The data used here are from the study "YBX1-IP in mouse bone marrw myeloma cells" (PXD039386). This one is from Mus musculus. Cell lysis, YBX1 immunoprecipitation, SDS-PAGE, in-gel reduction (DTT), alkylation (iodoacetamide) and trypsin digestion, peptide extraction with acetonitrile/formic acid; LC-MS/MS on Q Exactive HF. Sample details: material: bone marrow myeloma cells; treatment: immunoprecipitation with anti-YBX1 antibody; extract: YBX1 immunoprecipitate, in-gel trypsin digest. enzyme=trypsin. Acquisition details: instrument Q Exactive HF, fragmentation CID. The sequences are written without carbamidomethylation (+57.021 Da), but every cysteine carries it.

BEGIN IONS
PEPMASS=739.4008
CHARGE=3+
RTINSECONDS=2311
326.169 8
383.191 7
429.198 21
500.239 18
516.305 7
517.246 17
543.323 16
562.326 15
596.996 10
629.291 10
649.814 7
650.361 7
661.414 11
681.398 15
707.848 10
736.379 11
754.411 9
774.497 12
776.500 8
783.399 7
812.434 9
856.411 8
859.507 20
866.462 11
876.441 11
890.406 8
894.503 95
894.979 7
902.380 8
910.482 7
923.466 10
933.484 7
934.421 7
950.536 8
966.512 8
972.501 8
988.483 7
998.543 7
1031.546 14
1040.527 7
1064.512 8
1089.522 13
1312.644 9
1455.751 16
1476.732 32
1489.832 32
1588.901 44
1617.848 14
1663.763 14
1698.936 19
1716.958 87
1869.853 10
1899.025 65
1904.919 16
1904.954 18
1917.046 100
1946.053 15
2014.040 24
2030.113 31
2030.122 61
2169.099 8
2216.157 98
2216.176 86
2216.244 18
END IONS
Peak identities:
429.198: b4
500.239: b5
661.414: y5
774.497: y6
856.411: b8
894.503: y15++
1489.832: y12
1588.901: y13
1698.936: y14-H2O
1716.958: y14
1899.025: y16-H2O
1917.046: y16
2030.122: y17
Best hit: ADLEAQVESLKEELLCLKK, probability 0.99
Calculated mass: 2215.1770 Da | Protein's organism: Mus musculus | Measured neutral mass: 2215.181 Da | Stretches of unproven order: A1-D2, S9-E13, L15-K19